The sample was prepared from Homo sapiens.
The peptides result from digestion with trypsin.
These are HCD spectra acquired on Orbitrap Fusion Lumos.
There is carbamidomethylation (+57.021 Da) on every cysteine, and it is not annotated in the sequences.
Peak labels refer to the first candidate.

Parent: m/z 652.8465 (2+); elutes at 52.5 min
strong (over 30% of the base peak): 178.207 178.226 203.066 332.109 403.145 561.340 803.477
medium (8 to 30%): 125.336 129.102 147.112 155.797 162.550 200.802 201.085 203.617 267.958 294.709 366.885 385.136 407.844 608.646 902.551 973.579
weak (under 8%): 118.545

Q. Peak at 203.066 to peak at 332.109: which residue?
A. The match is glutamate (E): gap 129.043, residue mass 129.043.

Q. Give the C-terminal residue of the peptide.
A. Lysine (K).

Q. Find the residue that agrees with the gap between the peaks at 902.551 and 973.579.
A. The spacing of 71.028 matches alanine (A), whose residue mass is 71.037.

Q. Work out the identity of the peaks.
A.
mz,ion
147.112,y1 +K
561.340,y5
803.477,y6 +K[+114.0429]
902.551,y7 +V
973.579,y8 +A
203.066,b2 +SD
332.109,b3 +E
403.145,b4 +A
129.102,y1-H2O
385.136,b4-H2O
201.085,int(EA)

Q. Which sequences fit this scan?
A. SDEAVK[+114.0429]PFGLK
P(correct): 99%

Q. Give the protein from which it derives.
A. Fatty acid synthase (FASN, P49327), residues 523 to 533.

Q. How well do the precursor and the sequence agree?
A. The calculated m/z comes out at 652.8459, for an error of +0.9 ppm.

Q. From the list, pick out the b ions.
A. b2, b3 and b4.

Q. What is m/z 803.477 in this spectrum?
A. That peak, m/z 803.477, is y6: the last 6 residues (KPFGLK), charge 1+.